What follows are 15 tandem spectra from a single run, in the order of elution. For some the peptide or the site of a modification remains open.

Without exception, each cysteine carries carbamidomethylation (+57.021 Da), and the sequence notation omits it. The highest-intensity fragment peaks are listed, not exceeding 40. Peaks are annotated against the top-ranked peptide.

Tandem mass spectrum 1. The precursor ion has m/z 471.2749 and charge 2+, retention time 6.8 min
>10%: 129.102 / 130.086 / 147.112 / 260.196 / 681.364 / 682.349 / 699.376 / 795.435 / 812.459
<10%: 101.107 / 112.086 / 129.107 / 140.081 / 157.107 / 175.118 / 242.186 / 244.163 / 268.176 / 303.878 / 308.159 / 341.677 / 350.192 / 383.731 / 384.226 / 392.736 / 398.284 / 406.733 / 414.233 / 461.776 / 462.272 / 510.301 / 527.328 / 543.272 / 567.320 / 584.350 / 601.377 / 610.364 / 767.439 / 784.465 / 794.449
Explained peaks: [(147.112, "y1"), (260.196, "y2"), (784.465, "y7"), (392.736, "y7²⁺"), (681.364, "b6"), (794.449, "b7"), (129.102, "y1-H2O"), (130.086, "y1-NH3"), (242.186, "y2-H2O"), (268.176, "b2-NH3"), (461.776, "p-H2O²⁺"), (462.272, "p-NH3²⁺"), (101.107, "immonium K"), (112.086, "immonium R-NH3")]
Sequence: RKAHGMLK as its M+1 isotope (less likely, 30%) or LSHTKDLK (less likely, 10%)
Precursor neutral mass: 940.535 Da (M+1 peak)

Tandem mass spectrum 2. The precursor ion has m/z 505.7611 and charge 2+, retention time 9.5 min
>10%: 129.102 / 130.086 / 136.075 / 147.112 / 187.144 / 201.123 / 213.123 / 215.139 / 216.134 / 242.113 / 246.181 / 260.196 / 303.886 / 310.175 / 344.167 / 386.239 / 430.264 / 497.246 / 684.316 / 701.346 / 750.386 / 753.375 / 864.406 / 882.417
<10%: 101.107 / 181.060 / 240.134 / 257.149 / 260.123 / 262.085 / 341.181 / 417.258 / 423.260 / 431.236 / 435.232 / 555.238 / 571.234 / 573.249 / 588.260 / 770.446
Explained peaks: [(147.112, "y1"), (310.175, "y2"), (423.260, "y3"), (753.375, "y6"), (882.417, "y7"), (588.260, "b5"), (701.346, "b6"), (864.406, "b7"), (129.102, "y1-H2O"), (130.086, "y1-NH3"), (240.134, "b2-H2O"), (341.181, "b3-H2O"), (571.234, "b5-NH3"), (684.316, "b6-NH3"), (101.107, "a1"), (497.246, "p-NH3²⁺"), (136.075, "immonium Y")]
Sequence: KETS(+27.99)NLYK (more likely than not, 80%) or KET(+27.99)SNLYK (less likely, 10%)
Precursor neutral mass: 1009.508 Da

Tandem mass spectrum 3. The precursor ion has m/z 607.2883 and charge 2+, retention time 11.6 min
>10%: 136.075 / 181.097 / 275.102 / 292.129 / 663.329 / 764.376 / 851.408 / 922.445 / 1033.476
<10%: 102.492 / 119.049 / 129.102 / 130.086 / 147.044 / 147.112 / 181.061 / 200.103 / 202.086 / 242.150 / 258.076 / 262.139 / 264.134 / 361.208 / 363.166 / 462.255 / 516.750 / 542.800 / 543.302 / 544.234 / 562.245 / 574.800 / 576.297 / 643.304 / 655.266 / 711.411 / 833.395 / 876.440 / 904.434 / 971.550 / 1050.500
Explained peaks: [(147.112, "y1"), (262.139, "y2"), (361.208, "y3"), (462.255, "y4"), (576.297, "y5"), (663.329, "y6"), (764.376, "y7"), (851.408, "y8"), (922.445, "y9"), (1050.500, "y10"), (292.129, "b2"), (363.166, "b3"), (129.102, "y1-H2O"), (130.086, "y1-NH3"), (833.395, "y8-H2O"), (904.434, "y9-H2O"), (1033.476, "y10-NH3"), (516.750, "y10-H2O²⁺"), (275.102, "b2-NH3"), (264.134, "a2"), (200.103, "QA internal"), (136.075, "immonium Y")]
Sequence: YQASTSNTVS(+27.99)K (highly likely, 90%)
PTMs: formylation on S10; Bond coverage: 10 of 10; Precursor neutral mass: 1212.562 Da

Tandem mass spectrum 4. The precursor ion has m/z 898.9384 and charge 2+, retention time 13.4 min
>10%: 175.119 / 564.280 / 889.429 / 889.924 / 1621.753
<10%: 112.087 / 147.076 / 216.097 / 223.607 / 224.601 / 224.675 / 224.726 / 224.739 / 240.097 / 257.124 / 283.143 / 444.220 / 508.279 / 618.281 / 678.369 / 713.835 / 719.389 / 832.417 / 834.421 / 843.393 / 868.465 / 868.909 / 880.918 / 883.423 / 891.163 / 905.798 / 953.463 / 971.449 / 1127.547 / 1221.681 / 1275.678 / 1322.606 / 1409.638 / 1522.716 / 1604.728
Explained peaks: [(175.119, "y1"), (444.220, "y4"), (618.281, "y6"), (843.393, "y8"), (971.449, "y9"), (1127.547, "y10"), (564.280, "y10²⁺"), (713.835, "y13²⁺"), (257.124, "b2"), (1621.753, "b15"), (1322.606, "y12-NH3"), (1409.638, "y13-NH3"), (1522.716, "y14-NH3"), (240.097, "b2-NH3"), (1604.728, "b15-NH3"), (889.429, "p-H2O²⁺"), (889.924, "p-NH3²⁺"), (216.097, "QS internal"), (112.087, "immonium R-NH3")]
Sequence: QQLSPDRQPQSSGPDR as its M+1 isotope (almost certain, 99%)
PTMs: none; Bond coverage: 8 of 15; Precursor neutral mass: 1795.862 Da (M+1 peak)

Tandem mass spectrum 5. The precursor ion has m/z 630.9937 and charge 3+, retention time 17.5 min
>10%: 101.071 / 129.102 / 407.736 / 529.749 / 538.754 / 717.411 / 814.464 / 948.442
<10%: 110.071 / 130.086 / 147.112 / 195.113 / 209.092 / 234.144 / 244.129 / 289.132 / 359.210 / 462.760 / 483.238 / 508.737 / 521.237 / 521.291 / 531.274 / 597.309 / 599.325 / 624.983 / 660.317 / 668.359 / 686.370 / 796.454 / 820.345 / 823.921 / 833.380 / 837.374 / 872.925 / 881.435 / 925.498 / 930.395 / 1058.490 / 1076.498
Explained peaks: [(147.112, "y1"), (234.144, "y2"), (521.291, "y5"), (717.411, "y7"), (359.210, "y7²⁺"), (814.464, "y8"), (407.736, "y8²⁺"), (823.921, "y15²⁺"), (881.435, "y16²⁺"), (244.129, "b2"), (531.274, "b5"), (660.317, "b6"), (820.345, "b7"), (948.442, "b8"), (1076.498, "b9"), (538.754, "b9²⁺"), (129.102, "y1-H2O"), (130.086, "y1-NH3"), (796.454, "y8-H2O"), (925.498, "y9-NH3"), (462.760, "y9-H2O²⁺"), (872.925, "y16-NH3²⁺"), (1058.490, "b9-H2O"), (529.749, "b9-H2O²⁺"), (624.983, "p-NH3³⁺"), (195.113, "PP internal"), (289.132, "CK internal"), (101.071, "immonium Q")]
Sequence: KDSVTECKQPPVSSLSK as its M+1 isotope (almost certain, 99%)
PTMs: only the fixed ones; Bond coverage: 11 of 16; Precursor neutral mass: 1889.959 Da (M+1 peak)

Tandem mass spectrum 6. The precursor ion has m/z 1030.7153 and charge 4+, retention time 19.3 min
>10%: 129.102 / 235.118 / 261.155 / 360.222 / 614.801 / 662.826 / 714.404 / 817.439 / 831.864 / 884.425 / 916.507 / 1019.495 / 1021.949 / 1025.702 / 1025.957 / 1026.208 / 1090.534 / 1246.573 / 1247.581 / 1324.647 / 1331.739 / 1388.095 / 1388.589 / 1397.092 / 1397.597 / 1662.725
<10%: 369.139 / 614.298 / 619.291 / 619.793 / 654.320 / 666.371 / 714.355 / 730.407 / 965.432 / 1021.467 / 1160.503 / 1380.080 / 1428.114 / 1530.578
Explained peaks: [(261.155, "y2"), (360.222, "y3"), (730.407, "y7"), (817.439, "y8"), (1019.495, "y10"), (1090.534, "y11"), (614.298, "y12²⁺"), (1324.647, "y13"), (662.826, "y13²⁺"), (1397.092, "b26²⁺"), (129.102, "y1-H2O"), (654.320, "y13-NH3²⁺"), (369.139, "b3-NH3"), (1246.573, "b11-NH3"), (1388.095, "b26-H2O²⁺"), (1388.589, "b26-NH3²⁺"), (1025.702, "p-NH3⁴⁺"), (235.118, "PH internal"), (614.801, "y12²⁺ isotope"), (1025.957, "p-NH3⁴⁺ isotope"), (1026.208, "p-NH3⁴⁺ 2nd isotope"), (1247.581, "b11-NH3 isotope"), (1397.597, "b26²⁺ isotope")]
Sequence: QQELAAHTQQQPSTSDQSSHEGSSQDPHASDSPSSVVNK as its M+3 isotope (about even, 55%)
Precursor neutral mass: 4118.832 Da (M+3 peak)

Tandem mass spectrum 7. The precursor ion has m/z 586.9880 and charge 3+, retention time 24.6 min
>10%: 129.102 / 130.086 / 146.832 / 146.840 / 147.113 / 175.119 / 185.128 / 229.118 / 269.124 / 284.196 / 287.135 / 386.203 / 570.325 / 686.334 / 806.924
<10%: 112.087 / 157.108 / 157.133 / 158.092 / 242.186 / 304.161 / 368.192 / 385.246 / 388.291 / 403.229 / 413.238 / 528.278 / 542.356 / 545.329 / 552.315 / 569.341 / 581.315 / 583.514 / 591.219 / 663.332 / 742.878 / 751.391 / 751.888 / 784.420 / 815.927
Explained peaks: [(147.113, "y1"), (388.291, "y3"), (528.278, "b4"), (686.334, "b11²⁺"), (742.878, "b12²⁺"), (806.924, "b13²⁺"), (129.102, "y1-H2O"), (130.086, "y1-NH3"), (269.124, "b2-NH3"), (581.315, "p-NH3³⁺"), (112.087, "immonium R-NH3")]
Sequence: ERLEAQT(+27.99)RPFDLKK (less likely, 35%)
Precursor neutral mass: 1757.942 Da

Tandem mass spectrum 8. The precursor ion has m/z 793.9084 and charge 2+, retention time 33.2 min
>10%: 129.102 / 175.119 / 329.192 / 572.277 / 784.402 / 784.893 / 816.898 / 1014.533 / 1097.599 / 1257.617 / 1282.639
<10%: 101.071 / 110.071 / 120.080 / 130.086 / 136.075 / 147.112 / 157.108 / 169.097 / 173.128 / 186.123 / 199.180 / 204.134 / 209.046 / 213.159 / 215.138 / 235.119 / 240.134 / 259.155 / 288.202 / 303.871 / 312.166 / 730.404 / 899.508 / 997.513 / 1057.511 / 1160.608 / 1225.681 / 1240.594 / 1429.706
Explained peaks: [(175.119, "y1"), (329.192, "y3"), (572.277, "y5"), (1282.639, "y13"), (1429.706, "y14"), (899.508, "b9"), (1014.533, "b10"), (1257.617, "b12"), (157.108, "y1-H2O"), (312.166, "y3-NH3"), (997.513, "b10-NH3"), (1240.594, "b12-NH3"), (784.402, "p-H2O²⁺"), (784.893, "p-NH3²⁺"), (101.071, "immonium Q"), (120.080, "immonium F")]
Sequence: RFPGSLAAVDQDGPR as its M+1 isotope (highly likely, 90%)
PTMs: none; Bond coverage: 6 of 14; Precursor neutral mass: 1585.802 Da (M+1 peak)

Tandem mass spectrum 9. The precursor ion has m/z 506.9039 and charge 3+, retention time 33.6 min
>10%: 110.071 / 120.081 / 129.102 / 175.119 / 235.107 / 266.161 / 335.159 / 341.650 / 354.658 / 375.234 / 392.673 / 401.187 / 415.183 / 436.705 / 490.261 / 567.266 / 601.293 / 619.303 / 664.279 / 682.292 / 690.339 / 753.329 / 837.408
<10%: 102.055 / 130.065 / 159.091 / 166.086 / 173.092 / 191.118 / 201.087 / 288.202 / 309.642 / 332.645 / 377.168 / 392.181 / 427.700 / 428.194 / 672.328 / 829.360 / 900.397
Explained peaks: [(175.119, "y1"), (288.202, "y2"), (375.234, "y3"), (490.261, "y4"), (619.303, "y5"), (690.339, "y6"), (837.408, "y7"), (266.161, "b2"), (567.266, "b4"), (682.292, "b5"), (341.650, "b5²⁺"), (829.360, "b6"), (415.183, "b6²⁺"), (900.397, "b7"), (601.293, "y5-H2O"), (672.328, "y6-H2O"), (664.279, "b5-H2O"), (332.645, "b5-H2O²⁺"), (173.092, "AE-CO internal"), (201.087, "AE internal"), (102.055, "immonium E"), (110.071, "immonium H"), (120.081, "immonium F"), (159.091, "immonium W")]
Sequence: HKWN(+0.98)DFAEDSLR (almost certain, 98%)
PTMs: deamidation on N4; Bond coverage: 9 of 11; Precursor neutral mass: 1517.690 Da

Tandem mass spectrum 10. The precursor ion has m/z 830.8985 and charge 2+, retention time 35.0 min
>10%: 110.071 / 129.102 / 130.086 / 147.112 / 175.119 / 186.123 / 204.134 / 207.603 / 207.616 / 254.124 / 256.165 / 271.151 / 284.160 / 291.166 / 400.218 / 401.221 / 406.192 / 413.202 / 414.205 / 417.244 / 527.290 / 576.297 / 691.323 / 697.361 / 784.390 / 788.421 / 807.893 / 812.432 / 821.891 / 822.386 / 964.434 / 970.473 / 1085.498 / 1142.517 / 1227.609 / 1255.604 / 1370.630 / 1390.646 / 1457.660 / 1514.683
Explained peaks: [(147.112, "y1"), (204.134, "y2"), (291.166, "y3"), (406.192, "y4"), (576.297, "y6"), (691.323, "y7"), (964.434, "y9"), (1390.646, "y13"), (271.151, "b2"), (697.361, "b6"), (784.390, "b7"), (970.473, "b8"), (1085.498, "b9"), (1142.517, "b10"), (1255.604, "b11"), (1370.630, "b12"), (1457.660, "b13"), (1514.683, "b14"), (129.102, "y1-H2O"), (130.086, "y1-NH3"), (186.123, "y2-H2O"), (254.124, "b2-NH3"), (1227.609, "a11"), (821.891, "p-H2O²⁺"), (822.386, "p-NH3²⁺")]
Sequence: NRPTS(+27.99)ISWDGLDSGK (about even, 55%) or NRPT(+27.99)SISWDGLDSGK (less likely, 35%)
Precursor neutral mass: 1659.782 Da

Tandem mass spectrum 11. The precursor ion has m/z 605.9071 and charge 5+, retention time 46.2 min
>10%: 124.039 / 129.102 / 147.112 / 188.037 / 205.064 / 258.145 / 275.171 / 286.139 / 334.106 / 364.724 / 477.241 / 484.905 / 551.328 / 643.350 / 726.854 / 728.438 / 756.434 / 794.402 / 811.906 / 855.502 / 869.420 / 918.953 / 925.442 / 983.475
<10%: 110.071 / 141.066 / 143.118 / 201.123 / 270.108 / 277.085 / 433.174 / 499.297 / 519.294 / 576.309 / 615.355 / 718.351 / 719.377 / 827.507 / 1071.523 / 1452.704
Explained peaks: [(147.112, "y1"), (275.171, "y2"), (519.294, "y4"), (719.377, "y6"), (1071.523, "y9"), (1452.704, "y12"), (726.854, "y12²⁺"), (484.905, "y12³⁺"), (811.906, "y14²⁺"), (869.420, "y15²⁺"), (918.953, "y16²⁺"), (983.475, "y17²⁺"), (499.297, "b5"), (643.350, "b7"), (756.434, "b8"), (855.502, "b9"), (129.102, "y1-H2O"), (258.145, "y2-NH3"), (615.355, "a7"), (728.438, "a8"), (827.507, "a9"), (205.064, "GM(+15.99) internal"), (277.085, "M(+15.99)E internal"), (286.139, "DGL internal"), (334.106, "GM(+15.99)E internal"), (433.174, "VGM(+15.99)E internal"), (110.071, "immonium H")]
Sequence: VRSGVSGIVGM(+15.99)EVDGLPFHNTHAEMIQK as its M+1 isotope (almost certain, 99%)
PTMs: oxidation on M11; Bond coverage: 14 of 27; Precursor neutral mass: 3024.499 Da (M+1 peak)

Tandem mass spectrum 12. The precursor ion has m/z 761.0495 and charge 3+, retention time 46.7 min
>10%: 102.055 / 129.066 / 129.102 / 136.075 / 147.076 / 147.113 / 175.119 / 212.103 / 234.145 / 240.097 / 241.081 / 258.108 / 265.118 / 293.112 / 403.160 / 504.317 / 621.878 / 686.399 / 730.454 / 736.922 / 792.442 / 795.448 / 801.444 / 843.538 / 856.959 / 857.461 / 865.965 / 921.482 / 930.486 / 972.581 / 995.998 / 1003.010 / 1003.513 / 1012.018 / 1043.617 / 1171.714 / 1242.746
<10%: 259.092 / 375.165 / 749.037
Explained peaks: [(147.113, "y1"), (234.145, "y2"), (730.454, "y6"), (843.538, "y7"), (972.581, "y8"), (1043.617, "y9"), (1171.714, "y10"), (1242.746, "y11"), (621.878, "y11²⁺"), (686.399, "y12²⁺"), (736.922, "y13²⁺"), (801.444, "y14²⁺"), (865.965, "y15²⁺"), (930.486, "y16²⁺"), (1012.018, "y17²⁺"), (258.108, "b2"), (129.102, "y1-H2O"), (792.442, "y14-H2O²⁺"), (856.959, "y15-H2O²⁺"), (921.482, "y16-H2O²⁺"), (1003.010, "y17-H2O²⁺"), (1003.513, "y17-NH3²⁺"), (240.097, "b2-H2O"), (241.081, "b2-NH3"), (403.160, "b3-H2O"), (102.055, "a1"), (259.092, "EE internal"), (265.118, "YE-CO internal"), (293.112, "YE internal"), (136.075, "immonium Y"), (857.461, "y15-H2O²⁺ isotope")]
Sequence: EQYEEETEAKAELQRVLSK as its M+1 isotope (almost certain, 99%)
PTMs: none; Bond coverage: 14 of 18; Precursor neutral mass: 2280.127 Da (M+1 peak)

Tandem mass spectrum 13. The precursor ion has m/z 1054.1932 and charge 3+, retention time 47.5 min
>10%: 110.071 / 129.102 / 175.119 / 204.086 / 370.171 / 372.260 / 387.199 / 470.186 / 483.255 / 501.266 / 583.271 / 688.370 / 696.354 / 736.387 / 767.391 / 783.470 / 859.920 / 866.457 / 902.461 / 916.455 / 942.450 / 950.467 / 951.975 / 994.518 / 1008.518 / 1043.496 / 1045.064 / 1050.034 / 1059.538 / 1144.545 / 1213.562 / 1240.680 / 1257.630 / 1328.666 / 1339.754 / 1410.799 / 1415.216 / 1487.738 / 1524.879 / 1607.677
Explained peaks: [(175.119, "y1"), (387.199, "y3"), (942.450, "y8"), (1043.496, "y9"), (1144.545, "y10"), (1257.630, "y11"), (1328.666, "y12"), (1415.216, "y26²⁺"), (950.467, "b9"), (736.387, "b14²⁺"), (859.920, "b16²⁺"), (916.455, "b17²⁺"), (951.975, "b18²⁺"), (1008.518, "b19²⁺"), (370.171, "y3-NH3"), (483.255, "y4-NH3"), (1050.034, "b20-H2O²⁺"), (110.071, "immonium H")]
Sequence: DSKPNISAHHISLASCLALTTPSEELPDR as its M+1 isotope (highly likely, 90%)
PTMs: only the fixed ones; Bond coverage: 11 of 28; Precursor neutral mass: 3159.558 Da (M+1 peak)

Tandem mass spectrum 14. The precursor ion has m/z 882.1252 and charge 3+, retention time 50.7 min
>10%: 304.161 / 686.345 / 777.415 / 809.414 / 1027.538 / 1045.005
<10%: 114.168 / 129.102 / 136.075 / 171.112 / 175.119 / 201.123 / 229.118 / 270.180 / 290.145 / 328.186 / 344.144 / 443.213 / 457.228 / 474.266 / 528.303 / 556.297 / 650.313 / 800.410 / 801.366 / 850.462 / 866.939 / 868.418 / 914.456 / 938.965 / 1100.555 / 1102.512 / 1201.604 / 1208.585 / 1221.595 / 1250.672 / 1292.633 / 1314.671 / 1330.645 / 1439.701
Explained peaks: [(650.313, "y11²⁺"), (129.102, "y1-H2O"), (914.456, "b16-NH3²⁺")]
Sequence: KVLVTVEEDDTIMEELVDNHGKK as its M+3 isotope (about even, 60%)
Precursor neutral mass: 2643.354 Da (M+3 peak)

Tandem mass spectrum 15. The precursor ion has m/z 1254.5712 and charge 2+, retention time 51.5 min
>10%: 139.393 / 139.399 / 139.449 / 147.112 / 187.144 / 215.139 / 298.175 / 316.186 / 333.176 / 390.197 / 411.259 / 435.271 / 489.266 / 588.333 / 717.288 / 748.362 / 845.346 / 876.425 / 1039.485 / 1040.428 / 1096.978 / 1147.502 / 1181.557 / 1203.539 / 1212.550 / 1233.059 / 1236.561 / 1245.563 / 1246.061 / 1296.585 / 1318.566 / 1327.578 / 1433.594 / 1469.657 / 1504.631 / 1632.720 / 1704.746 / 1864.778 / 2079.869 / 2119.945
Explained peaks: [(147.112, "y1"), (333.176, "y3"), (390.197, "y4"), (489.266, "y5"), (588.333, "y6"), (748.362, "y7"), (876.425, "y8"), (1039.485, "y9"), (1181.557, "y11"), (1296.585, "y12"), (1433.594, "y13"), (1504.631, "y14"), (1704.746, "y16"), (1864.778, "y17"), (2079.869, "y19"), (1040.428, "y19²⁺"), (1096.978, "y20²⁺"), (1147.502, "y21²⁺"), (215.139, "b2"), (316.186, "b3"), (1212.550, "b11"), (1327.578, "b12"), (1469.657, "b14"), (1632.720, "b15"), (298.175, "b3-H2O"), (411.259, "b4-H2O"), (187.144, "a2"), (1245.563, "p-H2O²⁺"), (1246.061, "p-NH3²⁺")]
Sequence: TLTISQCSLADDAAYQCVVGGEK with a sodium ion in place of a proton (+21.982 Da); the site is not settled (highly likely, 90%)
Precursor neutral mass: 2507.128 Da

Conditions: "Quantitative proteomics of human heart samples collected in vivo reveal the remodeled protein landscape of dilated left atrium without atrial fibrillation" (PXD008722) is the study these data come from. The sample under study is from Homo sapiens. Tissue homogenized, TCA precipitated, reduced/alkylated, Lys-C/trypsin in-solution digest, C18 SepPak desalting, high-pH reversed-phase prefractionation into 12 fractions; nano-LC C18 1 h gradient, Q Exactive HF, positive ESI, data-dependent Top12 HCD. Sample conditions: material: right atrium biopsy; clinical group: mitral valve regurgitation; fraction: 12. Proteolysis: trypsin. Precursors were fragmented using HCD.